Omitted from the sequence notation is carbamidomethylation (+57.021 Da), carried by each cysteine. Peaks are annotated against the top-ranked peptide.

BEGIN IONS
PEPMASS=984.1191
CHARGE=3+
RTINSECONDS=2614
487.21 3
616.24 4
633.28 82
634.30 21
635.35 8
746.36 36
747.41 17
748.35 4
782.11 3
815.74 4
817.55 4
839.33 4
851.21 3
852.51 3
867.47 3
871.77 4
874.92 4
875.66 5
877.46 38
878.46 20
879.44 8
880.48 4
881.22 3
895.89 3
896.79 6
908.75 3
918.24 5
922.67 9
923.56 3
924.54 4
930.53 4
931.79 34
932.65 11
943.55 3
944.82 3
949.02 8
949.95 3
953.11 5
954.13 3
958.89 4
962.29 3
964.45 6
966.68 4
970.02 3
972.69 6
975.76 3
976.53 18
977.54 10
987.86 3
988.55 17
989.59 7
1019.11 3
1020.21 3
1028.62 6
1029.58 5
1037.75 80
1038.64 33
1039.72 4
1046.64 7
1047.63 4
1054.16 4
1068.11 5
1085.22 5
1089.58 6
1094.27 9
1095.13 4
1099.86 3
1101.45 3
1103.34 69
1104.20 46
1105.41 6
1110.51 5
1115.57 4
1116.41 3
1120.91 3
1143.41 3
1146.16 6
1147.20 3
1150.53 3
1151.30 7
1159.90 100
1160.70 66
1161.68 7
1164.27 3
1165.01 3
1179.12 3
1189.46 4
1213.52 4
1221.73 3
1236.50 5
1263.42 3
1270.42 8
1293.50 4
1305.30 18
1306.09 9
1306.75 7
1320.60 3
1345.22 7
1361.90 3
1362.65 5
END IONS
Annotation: 633.28 [y_5+], 634.30 [y_5+ 13C], 746.36 [y_6+], 877.46 [y_7+], 878.46 [y_7+ 13C], 922.67 [b_18-H2O++], 931.79 [b_18++], 976.53 [y_8+], 977.54 [y_8+ 13C], 1037.75 [b_20++], 1089.58 [y_9+], 1094.27 [b_21-H2O++], 1103.34 [b_21++], 1159.90 [b_22++], 1305.30 [y_24++], 1320.60 [b_13+], 1345.22 [b_25++]
Best candidate: DLIADSTEAMAMAHAFDALVMIPNCDK [confident]
Elemental formula: C125H200N32O42S4 | Calculated mass: 2949.3381 Da | Precursor mass error: -0.9 ppm | Matched intensity: 52% | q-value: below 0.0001 | Protein: Dihydroxy-acid dehydratase (ilvD, A0ABT5USW9) | Position in protein: 95-121 | Neutral mass: 2949.335 Da | Order not shown by the fragments: D1-I3, A4-A13, H14-A18, P23-C25, D26-K27

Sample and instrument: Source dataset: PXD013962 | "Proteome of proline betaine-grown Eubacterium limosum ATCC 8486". Organism of origin: Eubacterium limosum. Experimental condition: strain: ATCC 8486; material: cells; medium: defined medium with 50 mM proline betaine; treatment: growth substrate proline betaine. Peptides were produced with trypsin as the protease. Recorded on Orbitrap Fusion. Low-resolution MS/MS; allow 0.5 m/z on fragment masses.